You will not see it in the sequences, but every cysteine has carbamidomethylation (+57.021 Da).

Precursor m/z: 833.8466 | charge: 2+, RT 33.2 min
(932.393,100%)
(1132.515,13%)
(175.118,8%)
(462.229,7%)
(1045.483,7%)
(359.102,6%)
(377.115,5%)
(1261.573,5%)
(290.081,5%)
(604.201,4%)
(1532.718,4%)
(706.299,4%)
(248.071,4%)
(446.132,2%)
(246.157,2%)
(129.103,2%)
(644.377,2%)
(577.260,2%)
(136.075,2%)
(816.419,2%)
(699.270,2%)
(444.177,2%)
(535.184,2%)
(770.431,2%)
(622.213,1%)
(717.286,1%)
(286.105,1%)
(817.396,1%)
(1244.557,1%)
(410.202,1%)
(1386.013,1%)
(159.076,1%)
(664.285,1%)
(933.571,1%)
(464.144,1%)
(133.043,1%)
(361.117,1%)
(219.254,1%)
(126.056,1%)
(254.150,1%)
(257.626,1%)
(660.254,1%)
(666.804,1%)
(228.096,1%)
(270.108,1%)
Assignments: 175.12 is y(1)+, 246.16 is y(2)+, 462.23 is y(4)+, 577.26 is y(5)+, 706.30 is y(6)+, 932.39 is y(8)+, 1045.48 is y(9)+, 1132.52 is y(10)+, 1261.57 is y(11)+, 159.08 is b(2)+, 535.18 is b(5)+, 622.21 is b(6)+, 228.10 is b(3)-H2O+, 604.20 is b(6)-H2O+, 717.29 is b(7)-H2O+, 248.07 is SC internal, 290.08 is CE internal, 359.10 is SCE-H2O internal, 377.12 is SCE internal, 464.14 is SSCE internal, 133.04 is imm(C(cam))
Proposed peptide: ASSCESIPEEDSEAR
Estimated confidence: confident, 99%
Modifications: only the fixed ones
Monoisotopic mass: 1665.6788 Da
Intensity explained: 83%
Bond coverage: 10 of 14
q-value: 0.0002
Protein match: A-kinase anchor protein SPHKAP (Sphkap, Q6NSW3)
Position in protein: 1065-1079
Species: Mus musculus
Neutral mass: 1665.679 Da

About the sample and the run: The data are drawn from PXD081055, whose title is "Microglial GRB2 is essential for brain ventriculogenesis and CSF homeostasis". The biological source of the sample is Mus musculus. Conditions of this sample: material: whole brain; genotype: microglia-specific Grb2 knockout (Cx3cr1-Cre Grb2 fl/fl); health: hydrocephalus. Cleaved with trypsin. Data were collected with HCD fragmentation on Q Exactive Plus.